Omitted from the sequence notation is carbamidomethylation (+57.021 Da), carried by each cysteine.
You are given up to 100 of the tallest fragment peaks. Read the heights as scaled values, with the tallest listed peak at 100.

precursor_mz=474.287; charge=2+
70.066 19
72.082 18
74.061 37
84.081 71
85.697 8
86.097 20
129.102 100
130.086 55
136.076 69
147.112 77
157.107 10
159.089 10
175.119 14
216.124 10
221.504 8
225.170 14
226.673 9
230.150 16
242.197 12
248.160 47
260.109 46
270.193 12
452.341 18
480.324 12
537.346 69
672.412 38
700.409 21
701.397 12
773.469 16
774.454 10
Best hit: RLPIGYTK (prob. 0.99)
Matched intensity: 77%
Backbone bonds with an ion: 5 of 7
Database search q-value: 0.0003
Species: Streptococcus pneumoniae
Neutral mass: 946.559 Da
Assigned peaks:
70.066 → immonium P
74.061 → immonium T
84.081 → immonium K-17
86.097 → immonium L/I
129.102 → y1-18
130.086 → y1-17
136.076 → immonium Y
147.112 → y1
230.150 → y2-18
242.197 → a2
248.160 → y2
270.193 → b2
480.324 → b4
537.346 → b5
672.412 → a6
700.409 → b6

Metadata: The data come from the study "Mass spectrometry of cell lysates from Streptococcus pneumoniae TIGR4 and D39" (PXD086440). Species in the dataset: Streptococcus pneumoniae TIGR4 and Streptococcus pneumoniae D39. Conditions of this sample: strain: D39; genotype: wild type; material: cell lysate; extract: size-exclusion fractions 4-5, >10 kDa, SDS-PAGE band. Proteins were proteolysed with trypsin. Spectrometer: Q Exactive HF.